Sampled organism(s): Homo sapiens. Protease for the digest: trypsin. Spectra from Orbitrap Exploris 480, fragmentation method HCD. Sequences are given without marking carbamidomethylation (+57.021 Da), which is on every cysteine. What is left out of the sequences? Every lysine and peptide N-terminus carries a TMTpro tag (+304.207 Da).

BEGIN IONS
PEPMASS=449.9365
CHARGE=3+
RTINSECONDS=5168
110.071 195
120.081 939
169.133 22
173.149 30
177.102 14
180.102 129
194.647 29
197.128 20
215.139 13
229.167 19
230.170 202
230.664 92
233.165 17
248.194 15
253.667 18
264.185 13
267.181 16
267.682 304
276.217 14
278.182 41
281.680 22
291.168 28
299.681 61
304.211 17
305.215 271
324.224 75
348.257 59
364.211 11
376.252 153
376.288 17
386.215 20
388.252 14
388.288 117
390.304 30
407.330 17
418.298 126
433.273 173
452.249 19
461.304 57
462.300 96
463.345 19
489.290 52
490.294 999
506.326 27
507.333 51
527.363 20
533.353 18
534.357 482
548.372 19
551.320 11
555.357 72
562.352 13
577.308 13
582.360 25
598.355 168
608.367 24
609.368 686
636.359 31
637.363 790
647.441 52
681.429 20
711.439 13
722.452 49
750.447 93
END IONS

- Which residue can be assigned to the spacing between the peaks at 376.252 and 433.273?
  The separation is 57.021, consistent with glycine (G) at residue mass 57.021.

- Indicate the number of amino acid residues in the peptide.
  The peptide has 7 residues.

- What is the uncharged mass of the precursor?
  Take the m/z, subtract 1.00728, multiply what remains by 3, and you get 1346.788 Da.

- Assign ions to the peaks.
  598.355 -> y2 +M[Oxidation]K | 299.681 -> y2^2 | 711.439 -> y3 +L | 376.252 -> b1 +A | 433.273 -> b2 +G | 490.294 -> b3 +G | 637.363 -> b4 +F | 750.447 -> b5 +L | 534.357 -> y2-64 | 267.682 -> y2-64^2 | 291.168 -> y2-17^2 | 647.441 -> y3-64 | 348.257 -> a1 | 462.300 -> a3 | 609.368 -> a4 | 722.452 -> a5 | 120.081 -> imm(F) | 305.215 -> tag ion

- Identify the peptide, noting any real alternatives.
  AGGFLM[Oxidation]K, 99%

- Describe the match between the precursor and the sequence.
  With a calculated m/z of 449.9365, the error comes to -0.1 ppm.

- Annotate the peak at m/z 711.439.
  It is y3 at m/z 711.439: the last 3 residues (LMK), charge 1+.

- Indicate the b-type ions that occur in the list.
  b1, b2, b3, b4 and b5.

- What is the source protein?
  Phosphoglycerate kinase 1 (PGK1, P00558), residues 185 to 191.